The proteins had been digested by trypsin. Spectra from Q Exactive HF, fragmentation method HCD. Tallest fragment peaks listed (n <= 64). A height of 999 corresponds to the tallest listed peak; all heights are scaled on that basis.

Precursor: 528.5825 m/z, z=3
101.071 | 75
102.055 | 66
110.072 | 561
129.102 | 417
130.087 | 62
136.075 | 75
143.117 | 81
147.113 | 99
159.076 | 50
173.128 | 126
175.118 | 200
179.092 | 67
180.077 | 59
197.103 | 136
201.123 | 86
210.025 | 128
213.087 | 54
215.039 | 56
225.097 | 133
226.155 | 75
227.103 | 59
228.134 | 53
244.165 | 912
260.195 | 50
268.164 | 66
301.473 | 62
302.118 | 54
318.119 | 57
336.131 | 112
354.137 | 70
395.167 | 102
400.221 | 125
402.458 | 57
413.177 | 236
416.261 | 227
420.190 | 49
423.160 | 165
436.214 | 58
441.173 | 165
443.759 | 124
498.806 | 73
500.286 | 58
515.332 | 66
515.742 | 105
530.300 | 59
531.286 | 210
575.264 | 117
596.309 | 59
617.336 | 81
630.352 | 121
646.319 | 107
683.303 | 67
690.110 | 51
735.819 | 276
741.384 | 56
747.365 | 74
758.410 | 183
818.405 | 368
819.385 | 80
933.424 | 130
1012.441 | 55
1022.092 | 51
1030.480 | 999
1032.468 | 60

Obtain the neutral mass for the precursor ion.
It is 1582.726 Da, since (m/z − 1.00728) × 3 gives that value.

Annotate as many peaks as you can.
175.118 = y1, 416.261 = y3, 531.286 = y4, 646.319 = y5, 747.365 = y6, 818.405 = y7, 933.424 = y8, 1030.480 = y9, 515.742 = y9 2+, 735.819 = y13 2+, 201.123 = b2, 575.264 = y10-H2O 2+, 683.303 = y12-H2O 2+, 173.128 = a2, 197.103 = int. SH-CO, 213.087 = int. PD, 225.097 = int. SH, 336.131 = int. ESH-H2O, 354.137 = int. ESH, 441.173 = int. SESH, 101.071 = Imm-Q, 102.055 = Imm-E, 110.072 = Imm-H

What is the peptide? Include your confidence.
{"LSESHPDATDDLQR": "99%"}

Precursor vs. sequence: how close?
Error in ppm: +2.1 (calculated m/z 528.5814).